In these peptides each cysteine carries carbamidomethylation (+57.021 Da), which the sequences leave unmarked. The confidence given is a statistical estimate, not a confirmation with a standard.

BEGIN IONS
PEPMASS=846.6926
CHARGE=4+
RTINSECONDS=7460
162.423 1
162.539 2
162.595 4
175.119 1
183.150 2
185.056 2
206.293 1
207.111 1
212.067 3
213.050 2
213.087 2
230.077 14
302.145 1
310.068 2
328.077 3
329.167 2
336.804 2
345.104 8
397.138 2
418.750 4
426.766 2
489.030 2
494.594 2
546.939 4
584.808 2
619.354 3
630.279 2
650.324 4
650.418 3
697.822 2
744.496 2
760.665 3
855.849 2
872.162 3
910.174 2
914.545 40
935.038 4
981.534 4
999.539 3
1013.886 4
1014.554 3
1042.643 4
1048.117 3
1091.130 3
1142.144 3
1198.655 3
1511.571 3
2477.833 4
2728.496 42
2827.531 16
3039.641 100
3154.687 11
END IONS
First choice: DNDPDVDLFATSPKPAVASQSSVKPVVPSLFR (probable, 90%)
Chemical formula: C151H239N39O49
Precursor mass error: +0.1 ppm
Matched intensity: 77%
Residues whose order the peaks leave open: D1-N2, D7-T11, S12-K14, P15-V23, P25-V27, P28-F31
Peak labels: 175.12 = y1 +R | 619.35 = y5 | 914.55 = y8 +PVV | 1042.64 = y9 +K | 935.04 = y18^2 | 1091.13 = y21^2 +SPK | 2728.50 = y26 | 910.17 = y26^3 | 2827.53 = y27 +V | 981.53 = y28^3 +D | 3039.64 = y29 +P | 1013.89 = y29^3 | 760.67 = y29^4 | 3154.69 = y30 +D | 230.08 = b2 +DN | 345.10 = b3 +D | 212.07 = b2-H2O | 213.05 = b2-NH3 | 328.08 = b3-NH3 | 213.09 = int(DP)

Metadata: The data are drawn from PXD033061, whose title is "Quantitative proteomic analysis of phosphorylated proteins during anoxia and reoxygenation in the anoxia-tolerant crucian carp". Source organism: Carassius carassius. The study asks how protein phosphorylation in the brain and liver of the anoxia-tolerant crucian carp changes during anoxia and reoxygenation. Fish were kept 5 days in normoxia, 5 days in anoxia, or 5 days in anoxia followed by 1 day of reoxygenation, and phosphopeptides were quantified label-free. This deposit holds only brain runs. Experimental condition: material: brain; extract: phosphopeptides (TiO2 enrichment). The enzyme used for digestion was trypsin. The mass spectrometer was Q Exactive.